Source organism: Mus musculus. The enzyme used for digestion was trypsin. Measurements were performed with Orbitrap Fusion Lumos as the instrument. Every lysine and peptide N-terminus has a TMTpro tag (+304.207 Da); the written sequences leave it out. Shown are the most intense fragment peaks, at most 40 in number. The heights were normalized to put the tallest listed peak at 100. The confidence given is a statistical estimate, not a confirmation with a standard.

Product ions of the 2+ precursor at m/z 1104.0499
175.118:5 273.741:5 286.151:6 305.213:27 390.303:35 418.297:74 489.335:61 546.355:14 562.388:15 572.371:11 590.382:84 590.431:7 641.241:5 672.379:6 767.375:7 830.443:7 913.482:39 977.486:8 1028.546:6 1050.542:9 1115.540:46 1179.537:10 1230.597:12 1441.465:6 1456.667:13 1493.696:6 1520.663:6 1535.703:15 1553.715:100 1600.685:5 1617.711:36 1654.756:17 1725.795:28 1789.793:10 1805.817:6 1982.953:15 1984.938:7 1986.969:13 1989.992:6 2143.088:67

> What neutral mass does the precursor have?
Neutral mass: 2206.085 Da; formula: (m/z − 1.00728) × 2.

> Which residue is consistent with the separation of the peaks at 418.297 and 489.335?
Observed difference: 71.038. Matching residue: alanine (A). Residue mass: 71.037.

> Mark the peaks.
175.118 (y(1)); 672.379 (y(5)); 830.443 (y(7)); 977.486 (y(8)); 1179.537 (y(10)); 1520.663 (y(13)); 1617.711 (y(14)); 1789.793 (y(16)); 418.297 (b(1)); 489.335 (b(2)); 590.382 (b(3)); 1028.546 (b(7)); 1230.597 (b(9)); 1535.703 (b(12)); 286.151 (y(2)-17); 913.482 (y(8)-64); 1115.540 (y(10)-64); 1456.667 (y(13)-64); 1553.715 (y(14)-64); 1600.685 (y(14)-17); 1654.756 (y(15)-64); 1725.795 (y(16)-64); 572.371 (b(3)-18); 390.303 (a(1)); 562.388 (a(3)); 641.241 (PPEDSD internal); 305.213 (cleaved tag)

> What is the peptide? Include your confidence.
IATPPEDSDM[+15.9949]ASLQQQR (confidence 99%)

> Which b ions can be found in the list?
b1, b2, b3, b7, b9 and b12.

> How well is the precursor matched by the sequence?
Since the calculated m/z is 1104.0503, the error works out to -0.4 ppm.